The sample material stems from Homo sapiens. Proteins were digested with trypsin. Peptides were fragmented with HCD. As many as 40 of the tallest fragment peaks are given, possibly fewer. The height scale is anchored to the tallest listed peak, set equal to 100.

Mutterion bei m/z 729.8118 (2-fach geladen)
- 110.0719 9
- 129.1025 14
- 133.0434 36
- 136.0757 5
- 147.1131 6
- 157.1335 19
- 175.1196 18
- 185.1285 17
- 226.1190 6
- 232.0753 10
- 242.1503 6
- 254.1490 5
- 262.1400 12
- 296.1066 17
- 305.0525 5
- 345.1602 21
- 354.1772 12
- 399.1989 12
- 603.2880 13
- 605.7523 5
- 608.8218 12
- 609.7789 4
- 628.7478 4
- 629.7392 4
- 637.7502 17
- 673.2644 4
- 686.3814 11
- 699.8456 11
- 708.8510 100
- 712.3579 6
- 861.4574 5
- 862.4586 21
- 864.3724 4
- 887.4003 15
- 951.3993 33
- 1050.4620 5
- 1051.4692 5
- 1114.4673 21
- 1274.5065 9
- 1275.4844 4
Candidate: IAC(cam)YSNM(ox)GFHDK
Match probability: 99%
PTMs: carbamidomethylation on C3 and oxidation on M7; Elemental formula: C62H91N17O20S2; Intensity explained: 53%; Bond coverage: 9 of 11; Measured neutral mass: 1457.609 Da
Interpreted peaks:
ion	m/z
H immonium	110.0719
y1-H2O	129.1025
C(cam) immonium	133.0434
Y immonium	136.0757
y1	147.1131
a2	157.1335
b2	185.1285
y2	262.1400
b3	345.1602
y3	399.1989
y5	603.2880
y10-CH4SO^2	605.7523
y10-H2O^2	628.7478
y10^2	637.7502
y11^2	673.2644
y7	864.3724
y8-CH4SO	887.4003
y8	951.3993
y9-CH4SO	1050.4620
y9-CH4SO 13C	1051.4692
y9	1114.4673
y10	1274.5065